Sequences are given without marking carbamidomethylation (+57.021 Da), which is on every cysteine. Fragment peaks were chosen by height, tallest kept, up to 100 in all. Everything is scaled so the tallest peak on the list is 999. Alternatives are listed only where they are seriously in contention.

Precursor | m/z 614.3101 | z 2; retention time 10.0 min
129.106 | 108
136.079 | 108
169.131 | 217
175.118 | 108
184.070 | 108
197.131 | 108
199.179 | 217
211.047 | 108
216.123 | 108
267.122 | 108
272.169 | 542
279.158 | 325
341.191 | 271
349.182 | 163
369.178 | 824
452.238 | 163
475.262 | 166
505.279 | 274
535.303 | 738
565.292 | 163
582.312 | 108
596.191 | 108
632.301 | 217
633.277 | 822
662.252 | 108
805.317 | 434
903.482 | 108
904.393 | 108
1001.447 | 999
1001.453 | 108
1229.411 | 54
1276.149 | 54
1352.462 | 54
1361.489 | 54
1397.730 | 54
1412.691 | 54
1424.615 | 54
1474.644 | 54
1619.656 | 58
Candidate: LIPVGDPPS[Phospho]PR (99%)
Molecular formula: C52H87N14O18P | Intensity explained: 62% | Cleavages seen: 6 of 10 | Observed mass: 1226.606 Da
Matched peaks: [(175.118, "y1"), (199.179, "a2"), (272.169, "y2"), (341.191, "y3-H3PO4"), (369.178, "internal PVGD"), (452.238, "y9-H3PO4 2+"), (535.303, "y5-H3PO4"), (633.277, "y5"), (805.317, "y7"), (903.482, "y9-H3PO4"), (904.393, "y8"), (1001.447, "y9")]

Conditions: The study looks for phosphoproteins that act downstream of SnRK2 protein kinases in abscisic acid (ABA) signalling in the moss Physcomitrella patens. Phosphoproteomes of a SnRK2 quadruple knockout mutant were measured by label-free LC-MS/MS, presumably alongside wild type. Conditions of this sample: organism: Physcomitrella patens. The protein sample was treated with trypsin for digestion. The instrument was TripleTOF 5600.